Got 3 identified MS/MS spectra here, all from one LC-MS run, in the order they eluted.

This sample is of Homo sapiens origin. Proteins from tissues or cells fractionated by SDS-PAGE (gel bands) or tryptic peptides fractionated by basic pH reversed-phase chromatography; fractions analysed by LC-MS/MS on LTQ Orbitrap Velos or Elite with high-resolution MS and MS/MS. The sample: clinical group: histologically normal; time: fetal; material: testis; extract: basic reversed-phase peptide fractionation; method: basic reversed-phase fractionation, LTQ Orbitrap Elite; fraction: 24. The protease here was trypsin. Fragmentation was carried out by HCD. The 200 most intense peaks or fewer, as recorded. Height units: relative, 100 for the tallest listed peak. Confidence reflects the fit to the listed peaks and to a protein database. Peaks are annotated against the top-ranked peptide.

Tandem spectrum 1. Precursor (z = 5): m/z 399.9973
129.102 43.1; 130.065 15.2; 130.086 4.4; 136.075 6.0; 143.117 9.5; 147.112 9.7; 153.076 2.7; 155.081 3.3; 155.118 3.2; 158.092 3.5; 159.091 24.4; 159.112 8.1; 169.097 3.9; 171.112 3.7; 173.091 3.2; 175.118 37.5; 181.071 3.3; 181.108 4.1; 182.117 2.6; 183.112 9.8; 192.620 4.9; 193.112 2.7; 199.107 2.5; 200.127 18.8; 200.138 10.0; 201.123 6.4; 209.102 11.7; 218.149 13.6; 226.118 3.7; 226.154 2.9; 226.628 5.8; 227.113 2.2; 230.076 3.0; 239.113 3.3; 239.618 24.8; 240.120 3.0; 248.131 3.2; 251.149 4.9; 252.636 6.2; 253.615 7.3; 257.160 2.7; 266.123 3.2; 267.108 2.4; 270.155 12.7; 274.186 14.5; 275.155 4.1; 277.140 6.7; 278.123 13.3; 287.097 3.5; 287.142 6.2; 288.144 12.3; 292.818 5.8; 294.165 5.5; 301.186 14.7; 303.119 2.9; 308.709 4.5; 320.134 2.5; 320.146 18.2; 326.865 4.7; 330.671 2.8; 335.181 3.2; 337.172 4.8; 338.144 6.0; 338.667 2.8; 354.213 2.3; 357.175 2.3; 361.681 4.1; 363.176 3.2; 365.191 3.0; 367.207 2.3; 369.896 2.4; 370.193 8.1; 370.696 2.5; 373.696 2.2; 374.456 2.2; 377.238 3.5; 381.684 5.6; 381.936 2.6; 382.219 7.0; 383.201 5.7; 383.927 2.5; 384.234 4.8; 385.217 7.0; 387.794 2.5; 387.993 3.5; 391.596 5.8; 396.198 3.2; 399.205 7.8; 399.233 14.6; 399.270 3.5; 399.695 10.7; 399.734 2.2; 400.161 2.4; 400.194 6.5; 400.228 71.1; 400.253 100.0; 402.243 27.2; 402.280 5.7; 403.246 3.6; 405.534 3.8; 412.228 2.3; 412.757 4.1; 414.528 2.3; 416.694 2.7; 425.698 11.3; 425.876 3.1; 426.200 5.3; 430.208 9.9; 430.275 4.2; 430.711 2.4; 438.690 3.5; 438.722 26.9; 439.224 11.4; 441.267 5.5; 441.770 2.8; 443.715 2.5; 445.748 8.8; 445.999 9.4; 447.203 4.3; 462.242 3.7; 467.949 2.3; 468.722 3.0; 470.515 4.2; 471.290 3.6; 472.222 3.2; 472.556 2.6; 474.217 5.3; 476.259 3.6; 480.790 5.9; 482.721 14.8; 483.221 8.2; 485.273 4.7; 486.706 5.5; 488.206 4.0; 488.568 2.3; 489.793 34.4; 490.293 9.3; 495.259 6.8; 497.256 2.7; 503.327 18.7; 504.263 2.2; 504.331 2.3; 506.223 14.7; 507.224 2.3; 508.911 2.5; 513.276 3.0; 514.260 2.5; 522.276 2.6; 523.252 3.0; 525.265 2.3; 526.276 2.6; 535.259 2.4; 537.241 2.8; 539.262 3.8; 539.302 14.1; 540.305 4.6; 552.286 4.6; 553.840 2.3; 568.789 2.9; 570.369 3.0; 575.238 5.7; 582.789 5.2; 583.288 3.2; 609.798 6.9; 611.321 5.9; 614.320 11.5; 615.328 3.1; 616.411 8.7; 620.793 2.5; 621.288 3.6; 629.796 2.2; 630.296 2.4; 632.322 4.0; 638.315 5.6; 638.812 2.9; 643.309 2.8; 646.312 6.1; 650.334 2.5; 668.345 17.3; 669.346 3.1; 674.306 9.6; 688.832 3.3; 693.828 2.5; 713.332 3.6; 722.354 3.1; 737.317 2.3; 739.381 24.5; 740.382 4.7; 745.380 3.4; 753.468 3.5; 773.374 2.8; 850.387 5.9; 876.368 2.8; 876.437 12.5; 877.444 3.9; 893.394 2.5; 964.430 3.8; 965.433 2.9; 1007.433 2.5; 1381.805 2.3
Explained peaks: 175.118: y1, 402.243: y3, 438.722: y7 2+, 739.381: y6, 159.091: immonium W, 320.146: b2-NH3, 668.345: y5, 506.223: b3-NH3, 274.186: y2, 539.302: y4, 270.155: y4 2+, 876.437: y7, 439.224: y7 2+ isotope, 430.208: y7-NH3 2+, 370.193: y6 2+, 253.615: b3-NH3 2+, 385.217: y3-NH3, 609.798: y10 2+, 495.259: y8 2+, 338.144: internal HAE, 292.818: y7 3+, 638.315: y11 2+, 337.172: b2, 384.234: y3-H2O, 740.382: y6 isotope, 552.286: y9 2+, 540.305: y4 isotope, 447.203: b7 2+, 361.681: y6-NH3 2+, 877.444: y7 isotope, 403.246: y3 isotope, 287.097: internal GDN, 158.092: y1-NH3, 438.690: b7-NH3 2+, 181.071: b1, 688.832: y12 2+, 425.876: y11 3+, 669.346: y5 isotope, 722.354: y6-NH3, 523.252: b3, 365.191: internal NIH, 638.812: y11 2+ isotope, 876.368: b7-NH3, 153.076: a1, 257.160: y2-NH3, 193.112: y3-NH3 2+, 522.276: y4-NH3, 370.696: y6 2+ isotope, 650.334: y5-H2O, 893.394: b7, 320.134: internal HAE-H2O, 1007.433: b8, 630.296: y11-NH3 2+ isotope, 430.711: y7-NH3 2+ isotope, 507.224: b3-NH3 isotope, 629.796: y11-NH3 2+
Candidates, best first:
#1 [Carbamyl]-HRWPTGDNIHAEHQVR | 0.99
PTMs: carbamylation on the N-terminus | Precursor mass error: -3.5 ppm | Matched intensity: 30% | Backbone bonds with an ion: 15 of 15 | Species: Homo sapiens

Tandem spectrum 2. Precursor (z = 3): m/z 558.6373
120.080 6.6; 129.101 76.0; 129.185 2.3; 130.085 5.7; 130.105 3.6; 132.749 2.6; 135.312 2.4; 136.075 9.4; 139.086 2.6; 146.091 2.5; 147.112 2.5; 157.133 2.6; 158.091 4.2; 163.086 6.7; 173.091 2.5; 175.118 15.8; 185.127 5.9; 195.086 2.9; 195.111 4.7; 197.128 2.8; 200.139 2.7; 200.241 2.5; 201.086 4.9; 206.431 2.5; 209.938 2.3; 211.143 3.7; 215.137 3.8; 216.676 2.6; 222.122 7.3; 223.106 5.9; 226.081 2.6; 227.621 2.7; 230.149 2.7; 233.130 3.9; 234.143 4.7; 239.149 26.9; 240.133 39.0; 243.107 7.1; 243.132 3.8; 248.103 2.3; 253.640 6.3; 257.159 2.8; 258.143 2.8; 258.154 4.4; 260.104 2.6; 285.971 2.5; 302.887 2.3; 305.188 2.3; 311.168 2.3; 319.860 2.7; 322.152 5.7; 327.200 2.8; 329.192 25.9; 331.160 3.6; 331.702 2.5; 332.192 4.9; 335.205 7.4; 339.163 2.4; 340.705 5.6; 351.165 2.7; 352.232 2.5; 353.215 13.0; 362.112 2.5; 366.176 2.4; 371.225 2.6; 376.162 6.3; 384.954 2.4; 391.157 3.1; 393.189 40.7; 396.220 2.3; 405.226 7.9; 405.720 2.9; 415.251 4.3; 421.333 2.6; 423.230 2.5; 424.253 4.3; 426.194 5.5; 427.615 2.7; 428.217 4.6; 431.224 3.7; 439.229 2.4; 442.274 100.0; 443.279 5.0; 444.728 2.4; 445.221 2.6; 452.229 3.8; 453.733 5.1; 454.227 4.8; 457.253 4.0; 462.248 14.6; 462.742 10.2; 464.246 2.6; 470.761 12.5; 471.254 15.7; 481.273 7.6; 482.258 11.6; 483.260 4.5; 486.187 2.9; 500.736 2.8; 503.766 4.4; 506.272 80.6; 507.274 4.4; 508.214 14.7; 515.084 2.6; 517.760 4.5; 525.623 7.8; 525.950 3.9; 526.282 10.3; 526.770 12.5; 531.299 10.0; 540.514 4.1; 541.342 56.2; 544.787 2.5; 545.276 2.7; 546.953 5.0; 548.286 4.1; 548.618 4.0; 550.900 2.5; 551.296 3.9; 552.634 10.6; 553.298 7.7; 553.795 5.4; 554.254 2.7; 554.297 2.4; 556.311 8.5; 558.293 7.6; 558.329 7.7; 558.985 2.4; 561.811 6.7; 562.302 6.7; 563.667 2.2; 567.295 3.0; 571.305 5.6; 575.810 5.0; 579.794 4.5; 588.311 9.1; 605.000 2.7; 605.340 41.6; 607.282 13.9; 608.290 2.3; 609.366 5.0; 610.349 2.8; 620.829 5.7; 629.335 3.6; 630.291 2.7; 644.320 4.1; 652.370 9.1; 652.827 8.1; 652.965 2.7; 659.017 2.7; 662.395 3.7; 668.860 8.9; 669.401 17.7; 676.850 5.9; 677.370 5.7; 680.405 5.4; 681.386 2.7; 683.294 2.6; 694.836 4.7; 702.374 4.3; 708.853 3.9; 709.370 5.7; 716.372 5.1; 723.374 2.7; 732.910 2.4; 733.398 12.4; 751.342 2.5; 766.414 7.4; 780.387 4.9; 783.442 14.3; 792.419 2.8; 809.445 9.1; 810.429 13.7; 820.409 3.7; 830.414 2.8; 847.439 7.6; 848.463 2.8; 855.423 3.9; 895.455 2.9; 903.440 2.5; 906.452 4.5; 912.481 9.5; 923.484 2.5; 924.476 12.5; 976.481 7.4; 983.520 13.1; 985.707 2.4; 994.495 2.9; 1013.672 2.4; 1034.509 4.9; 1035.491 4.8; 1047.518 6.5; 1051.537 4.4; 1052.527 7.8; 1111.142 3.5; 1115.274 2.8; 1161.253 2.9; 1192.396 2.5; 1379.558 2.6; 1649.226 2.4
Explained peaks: 442.274: y4-CH4SO, 506.272: y4, 541.342: y5-CH4SO, 605.340: y5, 393.189: y3, 240.133: b2-NH3, 239.149: b2-H2O, 329.192: y3-CH4SO, 669.401: y6-CH4SO, 175.118: y1, 471.254: b8 2+, 462.248: b8-H2O 2+, 783.442: y7-CH4SO, 810.429: b7-NH3, 983.520: y9-CH4SO, 353.215: b3-NH3, 526.770: b9-NH3 2+, 924.476: b8-NH3, 733.398: y6, 482.258: b4-NH3, 552.634: prec-H2O 3+, 526.282: b9-H2O 2+, 462.742: b8-NH3 2+, 912.481: y8-CH4SO, 588.311: y10 2+, 809.445: b7-H2O, 556.311: y10-CH4SO 2+, 652.827: y11 2+, 405.226: b7-H2O 2+, 1052.527: b9-NH3, 847.439: y7, 481.273: b4-H2O, 976.481: y8, 243.107: internal NQ, 120.080: b2-H2O 2+, 1047.518: y9, 376.162: y3-NH3, 253.640: y4 2+, 185.127: internal LA, 620.829: y11-CH4SO 2+, 322.152: y2, 709.370: y12 2+, 677.370: y12-CH4SO 2+, 340.705: b6-H2O 2+, 680.405: b6-H2O, 716.372: y6-NH3, 443.279: y4-CH4SO isotope, 609.366: b5-H2O, 575.810: b10-H2O 2+, 201.086: internal AE, 579.794: y10-NH3 2+, 483.260: b4-NH3 isotope, 1051.537: b9-H2O, 507.274: y4 isotope, 258.154: y2-CH4SO, 158.091: y1-NH3, 644.320: y11-NH3 2+, 215.137: internal LE-CO, 243.132: internal LE, 405.720: b7-NH3 2+, 610.349: b5-NH3, 258.143: internal EK, 830.414: y7-NH3, 257.159: b2, 200.139: internal KA, 681.386: b6-NH3, 230.149: internal EK-CO, 371.225: internal KLE, 157.133: internal LA-CO, 923.484: b8-H2O, 173.091: internal AE-CO, 352.232: b3-H2O, 305.188: b5-H2O 2+
Candidates, best first:
#1 QKLEKAENQVLAM[Oxidation]R | 0.99
PTMs: oxidation on M13 | Precursor mass error: -1.8 ppm | Matched intensity: 60% | Backbone bonds with an ion: 12 of 13 | Species: Homo sapiens

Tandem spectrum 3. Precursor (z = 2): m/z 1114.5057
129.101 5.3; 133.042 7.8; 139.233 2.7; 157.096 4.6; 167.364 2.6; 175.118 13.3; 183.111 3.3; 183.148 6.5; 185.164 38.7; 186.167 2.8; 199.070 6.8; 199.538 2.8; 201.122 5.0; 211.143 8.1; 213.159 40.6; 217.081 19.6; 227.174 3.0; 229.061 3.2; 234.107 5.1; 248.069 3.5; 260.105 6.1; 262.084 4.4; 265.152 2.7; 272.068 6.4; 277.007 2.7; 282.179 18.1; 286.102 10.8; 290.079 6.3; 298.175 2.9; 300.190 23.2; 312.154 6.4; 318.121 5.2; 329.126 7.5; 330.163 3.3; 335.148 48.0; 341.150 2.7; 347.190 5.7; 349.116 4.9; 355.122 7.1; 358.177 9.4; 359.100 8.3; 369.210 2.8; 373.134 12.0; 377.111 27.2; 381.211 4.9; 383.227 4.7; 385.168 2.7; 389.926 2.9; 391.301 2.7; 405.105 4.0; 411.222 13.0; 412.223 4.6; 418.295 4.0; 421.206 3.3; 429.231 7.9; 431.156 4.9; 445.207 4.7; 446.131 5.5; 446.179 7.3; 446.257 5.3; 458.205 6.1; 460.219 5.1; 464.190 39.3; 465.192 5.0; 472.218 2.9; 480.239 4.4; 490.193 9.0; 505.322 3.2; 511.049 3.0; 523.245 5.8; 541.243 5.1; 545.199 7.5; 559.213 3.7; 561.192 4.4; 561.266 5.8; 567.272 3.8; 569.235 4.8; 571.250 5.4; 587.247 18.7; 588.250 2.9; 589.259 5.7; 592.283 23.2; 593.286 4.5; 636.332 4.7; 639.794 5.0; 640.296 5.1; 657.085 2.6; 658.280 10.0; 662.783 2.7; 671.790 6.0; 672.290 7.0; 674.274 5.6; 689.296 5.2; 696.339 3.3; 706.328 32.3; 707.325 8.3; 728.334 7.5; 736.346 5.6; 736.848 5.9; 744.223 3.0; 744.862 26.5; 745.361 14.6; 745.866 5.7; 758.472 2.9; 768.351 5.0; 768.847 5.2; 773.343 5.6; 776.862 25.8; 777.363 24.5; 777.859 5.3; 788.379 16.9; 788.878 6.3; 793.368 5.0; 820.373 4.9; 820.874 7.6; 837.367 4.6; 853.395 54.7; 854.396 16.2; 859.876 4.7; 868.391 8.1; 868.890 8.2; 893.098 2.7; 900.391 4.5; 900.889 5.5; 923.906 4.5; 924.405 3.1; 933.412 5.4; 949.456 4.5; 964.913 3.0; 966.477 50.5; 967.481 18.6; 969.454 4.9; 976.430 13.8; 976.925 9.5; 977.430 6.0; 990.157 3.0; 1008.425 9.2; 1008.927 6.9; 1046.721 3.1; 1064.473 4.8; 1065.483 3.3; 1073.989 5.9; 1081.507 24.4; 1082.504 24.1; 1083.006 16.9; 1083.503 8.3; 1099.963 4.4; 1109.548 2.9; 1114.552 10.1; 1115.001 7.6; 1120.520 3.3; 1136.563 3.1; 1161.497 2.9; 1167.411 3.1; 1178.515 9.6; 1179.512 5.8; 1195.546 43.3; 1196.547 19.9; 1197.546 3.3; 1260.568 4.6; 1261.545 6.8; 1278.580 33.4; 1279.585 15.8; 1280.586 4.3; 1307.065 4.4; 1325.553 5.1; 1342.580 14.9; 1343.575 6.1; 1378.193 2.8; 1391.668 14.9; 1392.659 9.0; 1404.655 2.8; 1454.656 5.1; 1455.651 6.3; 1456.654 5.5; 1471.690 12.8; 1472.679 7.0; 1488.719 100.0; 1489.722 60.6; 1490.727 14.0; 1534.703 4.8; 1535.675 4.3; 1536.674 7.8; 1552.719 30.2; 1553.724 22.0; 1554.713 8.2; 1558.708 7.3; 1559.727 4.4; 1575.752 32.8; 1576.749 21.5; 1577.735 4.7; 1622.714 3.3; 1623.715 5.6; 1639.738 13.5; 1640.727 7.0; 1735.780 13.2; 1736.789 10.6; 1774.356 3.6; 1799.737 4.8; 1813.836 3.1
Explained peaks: 1488.719: y12-CH4SO, 1489.722: y12-CH4SO isotope, 853.395: y6, 966.477: y7, 335.148: y2, 1195.546: y9, 213.159: b2, 464.190: y3, 185.164: a2, 1278.580: y10-CH4SO, 1575.752: y13-CH4SO, 706.328: y5, 1552.719: y12, 377.111: internal SEC[Carbamidomethyl], 744.862: y12-CH4SO 2+, 776.862: y12 2+, 777.363: y12 2+ isotope, 1081.507: y8, 1082.504: prec-CH4SO 2+, 300.190: b3, 592.283: y4, 1553.724: y12 isotope, 1576.749: y13-CH4SO isotope, 1196.547: y9 isotope, 217.081: internal SE, 587.247: internal PLM[Oxidation]ND, 967.481: y7 isotope, 282.179: b3-H2O, 788.379: y13-CH4SO 2+, 1083.006: prec-CH4SO 2+ isotope, 854.396: y6 isotope, 1279.585: y10-CH4SO isotope, 1391.668: y11-CH4SO, 1342.580: y10, 745.361: y12-CH4SO 2+ isotope, 1490.727: y12-CH4SO 2nd isotope, 976.430: y16-CH4SO 2+, 1639.738: y13, 175.118: y1, 1735.780: y14-CH4SO, 411.222: b4-H2O, 1736.789: y14-CH4SO isotope, 658.280: b6-H2O, 1178.515: y9-NH3, 976.925: y16-CH4SO 2+ isotope, 358.177: internal PLM[Oxidation], 1008.425: y16 2+, 490.193: internal LSEC[Carbamidomethyl], 707.325: y5 isotope, 359.100: internal SEC[Carbamidomethyl]-H2O, 1083.503: b10-CH4SO, 868.890: y14-CH4SO 2+ isotope, 211.143: internal PL, 868.391: y14-CH4SO 2+, 429.231: b4, 133.042: immonium C(cam), 820.874: y13 2+ isotope, 728.334: y11 2+, 446.179: y3-H2O, 672.290: y10 2+ isotope, 1008.927: y16 2+ isotope, 199.070: internal SE-H2O, 183.148: internal PL-CO, 272.068: internal EC[Carbamidomethyl]-H2O, 312.154: internal LSE-H2O, 290.079: internal EC[Carbamidomethyl], 788.878: y13-CH4SO 2+ isotope, 1455.651: y11, 1343.575: y10 isotope, 458.205: internal C[Carbamidomethyl]SPL, 671.790: y10 2+, 977.430: y16-CH4SO 2+ 2nd isotope, 1179.512: y9-NH3 isotope, 561.266: a5, 745.866: y12-CH4SO 2+ 2nd isotope, 589.259: b5, 1623.715: y13-NH3 isotope, 773.343: b7, 1456.654: y11 isotope, 900.889: y14 2+ isotope, 571.250: b5-H2O, 777.859: y12 2+ 2nd isotope, 318.121: y2-NH3, 689.296: y5-NH3, 768.847: y12-NH3 2+ isotope, 640.296: y10-CH4SO 2+ isotope, 1325.553: y10-NH3, 639.794: y10-CH4SO 2+, 465.192: y3 isotope, 768.351: y12-NH3 2+, 201.122: internal LS, 820.373: y13 2+, 1534.703: y12-H2O, 1064.473: y8-NH3, 445.207: internal SPLM[Oxidation], 412.223: b4-H2O isotope, 593.286: y4 isotope, 900.391: y14 2+, 949.456: y7-NH3, 262.084: internal M[Oxidation]N, 1280.586: y10-CH4SO 2nd isotope, 248.069: internal C[Carbamidomethyl]S, 330.163: internal LSE, 183.111: internal LS-H2O, 1197.546: y9 2nd isotope, 1622.714: y13-NH3, 696.339: y11-CH4SO 2+, 1065.483: y8-NH3 isotope, 964.913: y15 2+, 588.250: internal PLM[Oxidation]ND isotope, 298.175: internal SPL, 472.218: internal PLM[Oxidation]N, 186.167: a2 isotope, 662.783: y10-H2O 2+
Candidates, best first:
#1 VLSEC[Carbamidomethyl]SPLM[Oxidation]NDIFNKEC[Carbamidomethyl]R | 0.99
PTMs: carbamidomethylation on C5, oxidation on M9 and carbamidomethylation on C17 | Precursor mass error: -4.6 ppm | Matched intensity: 79% | Backbone bonds with an ion: 16 of 17 | Species: Homo sapiens